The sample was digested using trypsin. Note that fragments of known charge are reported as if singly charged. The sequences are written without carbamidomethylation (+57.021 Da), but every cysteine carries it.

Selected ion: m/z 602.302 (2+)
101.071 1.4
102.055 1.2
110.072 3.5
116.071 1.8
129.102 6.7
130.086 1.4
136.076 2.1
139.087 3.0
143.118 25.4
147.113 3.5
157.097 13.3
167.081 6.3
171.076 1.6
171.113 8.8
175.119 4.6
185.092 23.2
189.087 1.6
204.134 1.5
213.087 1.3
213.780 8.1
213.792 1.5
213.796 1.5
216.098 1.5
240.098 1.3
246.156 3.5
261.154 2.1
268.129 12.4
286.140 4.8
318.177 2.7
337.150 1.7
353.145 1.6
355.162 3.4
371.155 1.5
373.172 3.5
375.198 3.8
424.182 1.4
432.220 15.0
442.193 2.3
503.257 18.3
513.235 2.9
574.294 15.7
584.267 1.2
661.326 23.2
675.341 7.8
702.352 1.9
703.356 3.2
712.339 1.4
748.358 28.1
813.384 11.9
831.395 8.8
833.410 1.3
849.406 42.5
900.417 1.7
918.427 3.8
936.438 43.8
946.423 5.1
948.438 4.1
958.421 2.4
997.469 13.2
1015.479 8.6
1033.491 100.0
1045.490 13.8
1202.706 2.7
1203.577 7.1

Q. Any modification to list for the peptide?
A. No reportable modification.

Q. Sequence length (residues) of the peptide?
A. 15 residues long.

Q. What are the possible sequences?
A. AVPSTSASAGGGGGK
Chance of being right: 98%

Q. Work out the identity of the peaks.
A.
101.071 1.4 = ?
102.055 1.2 = ?
110.072 3.5 = ?
116.071 1.8 = ?
129.102 6.7 = y1-H2O
130.086 1.4 = y1-NH3
136.076 2.1 = ?
139.087 3.0 = ?
143.118 25.4 = a2
147.113 3.5 = y1
157.097 13.3 = internal PS-CO
167.081 6.3 = internal PS-H2O
171.076 1.6 = internal ST-H2O
171.113 8.8 = b2
175.119 4.6 = ?
185.092 23.2 = internal PS
189.087 1.6 = internal ST
204.134 1.5 = y2
213.087 1.3 = ?
213.780 8.1 = ?
213.792 1.5 = ?
213.796 1.5 = ?
216.098 1.5 = internal SAG
240.098 1.3 = ?
246.156 3.5 = ?
261.154 2.1 = y3
268.129 12.4 = internal PST-H2O
286.140 4.8 = internal PST
318.177 2.7 = y4
337.150 1.7 = ?
353.145 1.6 = ?
355.162 3.4 = ?
371.155 1.5 = ?
373.172 3.5 = internal PSTS
375.198 3.8 = y5
424.182 1.4 = ?
432.220 15.0 = y6
442.193 2.3 = ?
503.257 18.3 = y7
513.235 2.9 = ?
574.294 15.7 = ?
584.267 1.2 = ?
661.326 23.2 = y9
675.341 7.8 = ?
702.352 1.9 = ?
703.356 3.2 = ?
712.339 1.4 = ?
748.358 28.1 = y10
813.384 11.9 = ?
831.395 8.8 = y11-H2O
833.410 1.3 = ?
849.406 42.5 = y11
900.417 1.7 = ?
918.427 3.8 = y12-H2O
936.438 43.8 = y12
946.423 5.1 = ?
948.438 4.1 = ?
958.421 2.4 = ?
997.469 13.2 = ?
1015.479 8.6 = y13-H2O
1033.491 100.0 = y13
1045.490 13.8 = ?
1202.706 2.7 = ?
1203.577 7.1 = ?